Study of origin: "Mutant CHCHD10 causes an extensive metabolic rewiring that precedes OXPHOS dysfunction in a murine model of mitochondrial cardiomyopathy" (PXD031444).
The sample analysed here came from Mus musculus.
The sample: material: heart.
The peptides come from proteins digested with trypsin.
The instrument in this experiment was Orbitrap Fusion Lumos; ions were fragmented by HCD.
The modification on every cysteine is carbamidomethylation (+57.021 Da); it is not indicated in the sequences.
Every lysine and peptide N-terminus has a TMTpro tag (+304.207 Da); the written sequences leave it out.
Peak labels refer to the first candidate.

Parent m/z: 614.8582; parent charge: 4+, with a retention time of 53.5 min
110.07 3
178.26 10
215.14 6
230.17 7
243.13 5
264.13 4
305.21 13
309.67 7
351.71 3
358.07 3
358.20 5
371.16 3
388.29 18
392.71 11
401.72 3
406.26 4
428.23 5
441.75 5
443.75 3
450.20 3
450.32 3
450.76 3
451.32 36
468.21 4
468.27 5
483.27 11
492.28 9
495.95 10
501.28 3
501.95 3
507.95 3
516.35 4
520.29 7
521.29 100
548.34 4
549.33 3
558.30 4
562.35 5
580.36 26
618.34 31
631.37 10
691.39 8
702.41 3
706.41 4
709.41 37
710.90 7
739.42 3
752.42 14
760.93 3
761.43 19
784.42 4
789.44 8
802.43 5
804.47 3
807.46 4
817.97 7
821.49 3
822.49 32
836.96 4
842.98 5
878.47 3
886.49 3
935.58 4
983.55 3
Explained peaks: 521.29 b2 | 709.41 y3 | 451.32 y1 | 822.49 y4 | 618.34 b3 | 580.36 y2 | 761.43 b9^2 | 752.42 b9-18^2 | 305.21 cleaved tag | 691.39 y3-18 | 817.97 b10^2 | 710.90 b8^2 | 215.14 int(TL) | 243.13 int(LE) | 802.43 b5 | 562.35 y2-18 | 784.42 b5-18 | 548.34 int(DK) | 935.58 y5 | 706.41 int(SADK) | 406.26 b1 | 468.21 int(PPSAD) | 371.16 int(PSAD) | 804.47 y4-18
Call: TDPPSADKTLLEEK (confidence 0.99)
Monoisotopic mass: 2455.3992 Da
Intensity explained: 65%
From protein: GrpE protein homolog 1, mitochondrial (Grpel1, Q99LP6)
Location: 51-64
Protein's organism: Mus musculus
Measured neutral mass: 2455.404 Da